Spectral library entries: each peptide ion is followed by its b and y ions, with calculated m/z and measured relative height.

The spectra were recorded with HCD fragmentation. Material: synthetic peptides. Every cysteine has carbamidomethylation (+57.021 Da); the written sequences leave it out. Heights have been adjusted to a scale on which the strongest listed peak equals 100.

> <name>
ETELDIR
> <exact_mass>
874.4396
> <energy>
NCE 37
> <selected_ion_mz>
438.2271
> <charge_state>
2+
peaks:
288.203 100.0 "y2", 403.230 47.0 "y3", 175.119 46.0 "y1", 516.314 30.0 "y4", 645.357 22.0 "y5",
231.098 5.0 "b2", 746.404 4.0 "y6"

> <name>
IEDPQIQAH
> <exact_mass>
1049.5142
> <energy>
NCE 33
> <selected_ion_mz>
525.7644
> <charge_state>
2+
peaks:
156.077 100.0 "y1", 693.368 93.0 "y6", 808.395 40.0 "y7", 243.134 37.0 "b2", 347.188 33.0 "y6^2+",
355.172 24.0 "y3", 468.257 22.0 "y4", 227.114 18.0 "y2", 358.161 18.0 "b3", 937.437 16.0 "y8",
596.315 9.0 "y5", 404.701 5.0 "y7^2+", 583.272 5.0 "b5"

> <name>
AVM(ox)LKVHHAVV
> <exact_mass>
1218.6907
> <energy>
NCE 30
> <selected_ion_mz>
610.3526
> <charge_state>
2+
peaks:
502.279 100.0 "b9^2+", 551.813 88.0 "b10^2+", 466.760 58.0 "b8^2+", 318.148 44.0 "b3", 525.300 38.0 "y9^2+",
171.113 30.0 "b2", 425.251 24.0 "y4", 795.455 23.0 "b7", 217.155 13.0 "y2", 789.473 13.0 "y7",
902.557 12.0 "y8", 661.378 11.0 "y6", 1049.592 11.0 "y9", 658.396 8.0 "b6", 932.513 8.0 "b8",
562.310 7.0 "y5", 574.834 7.0 "y10^2+", 118.086 6.0 "y1"

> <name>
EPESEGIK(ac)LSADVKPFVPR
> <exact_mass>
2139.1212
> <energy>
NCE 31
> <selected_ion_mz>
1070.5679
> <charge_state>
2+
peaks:
615.361 100.0 "y5", 1115.621 77.0 "y10", 1398.810 59.0 "y12", 1228.705 54.0 "y11", 842.525 41.0 "y7",
272.172 40.0 "y2", 1028.589 28.0 "y9", 1568.916 28.0 "y14", 743.456 19.0 "y6", 957.552 11.0 "y8",
1006.047 10.0 "y18^2+", 699.909 9.0 "y12^2+", 784.962 8.0 "y14^2+", 1025.515 8.0 "b9", 371.240 7.0 "y3",
629.241 6.0 "b6", 892.999 6.0 "y16^2+", 175.119 5.0 "y1"

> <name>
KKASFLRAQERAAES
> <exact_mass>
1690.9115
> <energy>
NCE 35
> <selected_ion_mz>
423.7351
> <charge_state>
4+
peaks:
106.050 100.0 "y1", 129.102 57.0 "b2^2+", 486.616 39.0 "b13^3+", 565.799 38.0 "y10^2+", 529.630 28.0 "b14^3+",
509.257 10.0 "y9^2+", 462.937 9.0 "b12^3+", 639.333 8.0 "y11^2+", 439.258 6.0 "b11^3+", 257.197 5.0 "b2",
533.268 4.0 "y5", 682.849 3.0 "y12^2+", 328.234 2.0 "b3", 580.333 2.0 "b10^2+", 718.368 2.0 "y13^2+"

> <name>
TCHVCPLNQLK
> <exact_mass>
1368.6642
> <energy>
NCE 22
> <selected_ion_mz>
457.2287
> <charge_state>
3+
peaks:
712.435 100.0 "y6", 502.298 71.0 "y4", 356.721 64.0 "y6^2+", 329.625 58.0 "b5^2+", 658.244 35.0 "b5",
634.816 34.0 "y10^2+", 378.152 20.0 "b6^2+", 436.737 19.0 "y7^2+", 434.694 17.0 "b7^2+", 498.213 16.0 "b4",
615.382 15.0 "y5", 399.145 13.0 "b3", 554.800 10.0 "y9^2+", 555.745 8.0 "b9^2+", 147.113 6.0 "y1",
491.715 4.0 "b8^2+", 872.466 4.0 "y7", 388.255 3.0 "y3", 260.197 2.0 "y2", 262.086 2.0 "b2",
755.296 2.0 "b6", 868.380 2.0 "b7", 251.653 1.0 "y4^2+"

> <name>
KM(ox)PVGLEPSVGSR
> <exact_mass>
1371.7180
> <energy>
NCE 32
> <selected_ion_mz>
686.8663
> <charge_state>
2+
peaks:
1097.595 100.0 "y11", 901.474 37.0 "y9", 602.326 27.0 "y6", 276.138 23.0 "b2", 549.301 20.0 "y11^2+",
731.368 10.0 "y7", 622.819 8.0 "y12^2+", 1000.542 7.0 "y10", 844.452 4.0 "y8", 175.119 3.0 "y1",
319.172 2.0 "y3", 472.259 2.0 "b4", 1244.630 2.0 "y12", 642.364 1.0 "b6", 771.407 1.0 "b7"

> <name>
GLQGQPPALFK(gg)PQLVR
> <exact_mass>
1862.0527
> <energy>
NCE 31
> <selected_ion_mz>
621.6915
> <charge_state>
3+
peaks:
690.411 100.0 "y11^2+", 612.383 30.0 "y5", 641.885 10.0 "y10^2+", 171.113 8.0 "b2", 1001.589 7.0 "y7",
299.171 5.0 "b3", 306.695 4.0 "y5^2+", 854.521 4.0 "y6", 1282.763 4.0 "y10", 175.119 3.0 "y1",
427.764 3.0 "y6^2+", 356.193 2.0 "b4", 484.251 2.0 "b5", 501.298 2.0 "y7^2+", 782.952 2.0 "y13^2+",
1114.673 2.0 "y8", 1379.816 2.0 "y11", 387.271 1.0 "y3", 1185.710 1.0 "y9"

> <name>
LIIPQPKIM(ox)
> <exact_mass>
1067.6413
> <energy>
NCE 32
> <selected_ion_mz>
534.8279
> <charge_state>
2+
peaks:
504.285 100.0 "y4", 227.175 83.0 "b2", 729.396 73.0 "y6", 365.202 49.0 "y6^2+", 842.480 14.0 "y7",
421.744 9.0 "y7^2+", 279.137 6.0 "y2", 632.344 5.0 "y5", 340.259 4.0 "b3", 407.232 3.0 "y3",
166.053 2.0 "y1", 955.565 1.0 "y8"

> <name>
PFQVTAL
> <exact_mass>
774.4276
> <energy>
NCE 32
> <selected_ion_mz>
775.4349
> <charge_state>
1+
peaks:
373.187 100.0 "b3", 245.128 23.0 "b2", 472.255 20.0 "b4", 573.303 7.0 "b5", 644.340 5.0 "b6",
203.139 1.0 "y2", 304.187 1.0 "y3", 531.314 1.0 "y5"

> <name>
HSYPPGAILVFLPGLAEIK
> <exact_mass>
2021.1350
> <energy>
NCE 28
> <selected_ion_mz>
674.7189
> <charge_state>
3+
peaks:
727.435 100.0 "y7", 468.751 60.0 "b9^2+", 823.410 56.0 "b8", 987.587 49.0 "y9", 518.285 41.0 "b10^2+",
710.326 35.0 "b7", 412.208 33.0 "b8^2+", 936.494 24.0 "b9", 840.519 22.0 "y8", 1086.656 19.0 "y10",
355.666 12.0 "b7^2+", 364.221 11.0 "y7^2+", 1035.562 10.0 "b10", 591.819 8.0 "b11^2+", 1182.631 7.0 "b11",
1199.740 5.0 "y11", 639.289 4.0 "b6", 260.197 3.0 "y2", 420.763 3.0 "y8^2+", 460.277 3.0 "y4",
630.382 3.0 "y6", 147.113 2.0 "y1", 389.239 2.0 "y3", 1295.715 2.0 "b12", 388.162 1.0 "b3",
573.361 1.0 "y5", 648.361 1.0 "b12^2+"